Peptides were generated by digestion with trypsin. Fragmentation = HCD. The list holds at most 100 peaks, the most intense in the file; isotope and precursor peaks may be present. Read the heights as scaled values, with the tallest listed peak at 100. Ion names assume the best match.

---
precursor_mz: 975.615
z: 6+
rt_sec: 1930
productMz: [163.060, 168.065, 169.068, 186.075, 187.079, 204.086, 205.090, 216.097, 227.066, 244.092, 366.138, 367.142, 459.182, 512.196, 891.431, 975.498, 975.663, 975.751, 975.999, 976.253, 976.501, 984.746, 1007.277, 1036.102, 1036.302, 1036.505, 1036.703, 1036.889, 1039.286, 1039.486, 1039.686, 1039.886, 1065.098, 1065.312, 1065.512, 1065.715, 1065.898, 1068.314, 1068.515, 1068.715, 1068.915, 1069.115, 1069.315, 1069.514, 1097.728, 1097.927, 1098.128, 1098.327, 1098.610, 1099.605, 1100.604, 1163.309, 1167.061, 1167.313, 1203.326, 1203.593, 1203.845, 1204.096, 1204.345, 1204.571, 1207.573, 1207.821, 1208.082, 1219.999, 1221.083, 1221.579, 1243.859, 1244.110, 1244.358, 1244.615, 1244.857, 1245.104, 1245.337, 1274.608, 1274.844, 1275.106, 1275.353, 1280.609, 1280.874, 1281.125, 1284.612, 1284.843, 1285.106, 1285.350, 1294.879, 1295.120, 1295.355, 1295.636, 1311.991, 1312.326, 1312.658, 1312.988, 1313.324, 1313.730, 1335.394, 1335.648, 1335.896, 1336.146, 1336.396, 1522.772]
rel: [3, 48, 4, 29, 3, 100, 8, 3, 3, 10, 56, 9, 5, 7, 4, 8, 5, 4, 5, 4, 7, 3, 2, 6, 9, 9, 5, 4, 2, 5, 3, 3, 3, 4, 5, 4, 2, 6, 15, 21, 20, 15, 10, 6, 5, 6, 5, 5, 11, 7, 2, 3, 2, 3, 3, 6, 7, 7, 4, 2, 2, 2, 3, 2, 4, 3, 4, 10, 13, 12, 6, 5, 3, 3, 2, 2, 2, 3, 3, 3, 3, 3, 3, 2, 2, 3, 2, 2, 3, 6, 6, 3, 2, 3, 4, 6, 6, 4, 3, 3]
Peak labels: no ion series assigned
Likeliest peptide: no reliable match
Neutral mass: 5847.646 Da